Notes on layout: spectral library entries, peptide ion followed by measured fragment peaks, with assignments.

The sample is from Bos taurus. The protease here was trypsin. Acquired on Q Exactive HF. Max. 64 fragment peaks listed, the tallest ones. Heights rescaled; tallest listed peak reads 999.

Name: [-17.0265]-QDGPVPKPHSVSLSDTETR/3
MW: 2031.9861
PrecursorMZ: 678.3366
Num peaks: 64
146.060 253
147.113 59
169.061 120
169.134 77
173.129 67
174.055 398
175.119 54 y1
186.088 140
191.081 110
202.050 138
212.968 93
213.088 59
226.154 221
235.119 93
248.160 153
276.166 177 y2
314.135 79
335.136 79
353.145 139 a4
359.134 122
381.140 114 b4
387.129 340
404.252 189
405.141 162
432.271 47
434.205 92
452.214 458 a5
456.243 101
460.266 69 internal-PKPH
467.239 67
470.238 136 b9++
476.243 366
480.210 74 b5
499.755 42
504.748 205 b10-H2O++
506.257 132 y4
513.754 216 b10++
547.299 84 internal-PKPHS
549.290 56
554.285 67 b11-H2O++
567.315 175
597.799 101 b12-H2O++
606.800 60 b12++
621.281 115 y5
638.350 156
646.360 52
655.818 94 y12-H2O++
664.826 260 y12++
672.332 120 parent-H2O+++
700.261 53
704.316 54
708.314 354 y6
733.403 44
739.397 187
768.394 89 y14-H2O++
777.399 353 y14++
821.397 165 y7
854.432 130
908.431 535 y8
933.482 92
951.475 999
1007.496 148 y9
1094.530 178 y10
1328.637 62 y12
Match confidence: 0.99